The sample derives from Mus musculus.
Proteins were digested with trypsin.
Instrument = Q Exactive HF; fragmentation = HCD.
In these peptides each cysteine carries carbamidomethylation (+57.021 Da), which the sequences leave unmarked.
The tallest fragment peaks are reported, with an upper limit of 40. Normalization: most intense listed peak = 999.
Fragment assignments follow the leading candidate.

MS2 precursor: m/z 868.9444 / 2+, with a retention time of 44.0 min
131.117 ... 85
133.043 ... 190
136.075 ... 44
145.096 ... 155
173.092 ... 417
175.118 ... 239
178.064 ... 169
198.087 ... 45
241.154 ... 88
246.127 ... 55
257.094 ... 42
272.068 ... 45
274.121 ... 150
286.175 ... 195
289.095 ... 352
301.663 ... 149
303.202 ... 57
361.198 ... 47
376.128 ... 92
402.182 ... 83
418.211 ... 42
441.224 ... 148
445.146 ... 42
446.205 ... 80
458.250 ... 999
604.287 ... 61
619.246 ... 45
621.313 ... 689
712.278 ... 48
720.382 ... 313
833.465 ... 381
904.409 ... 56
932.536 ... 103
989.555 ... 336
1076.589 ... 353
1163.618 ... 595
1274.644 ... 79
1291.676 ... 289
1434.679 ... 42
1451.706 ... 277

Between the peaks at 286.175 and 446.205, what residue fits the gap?
The two peaks differ by 160.030; this matches cysteine (C) with carbamidomethylation, residue mass 160.031.

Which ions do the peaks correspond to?
175.118	y1 +R
361.198	y2 +W
458.250	y3 +P
621.313	y4 +Y
720.382	y5 +V
833.465	y6 +I
932.536	y7 +V
989.555	y8 +G
1076.589	y9 +S
1163.618	y10 +S
1291.676	y11 +Q
1451.706	y12 +C
173.092	b2 +TA
286.175	b3 +I
446.205	b4 +C
904.409	b9
441.224	y3-NH3
604.287	y4-NH3
1274.644	y11-NH3
1434.679	y12-NH3
145.096	a2
418.211	a4
246.127	internal IC-CO
274.121	internal IC
289.095	internal CQ
376.128	internal CQS
402.182	internal ICQ
133.043	imm C(cam)
136.075	imm Y

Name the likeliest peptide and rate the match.
TAICQSSGVIVYPWR (secure, 99%)

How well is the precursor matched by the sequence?
By calculation the m/z is 868.9431, which means an error of +1.5 ppm.

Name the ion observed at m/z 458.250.
The annotation at m/z 458.250 is y3, which stands for the last 3 residues (PWR), charge 1+.

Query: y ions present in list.
y1, y2, y3, y4, y5, y6, y7, y8, y9, y10, y11 and y12.

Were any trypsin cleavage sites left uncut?
It has none.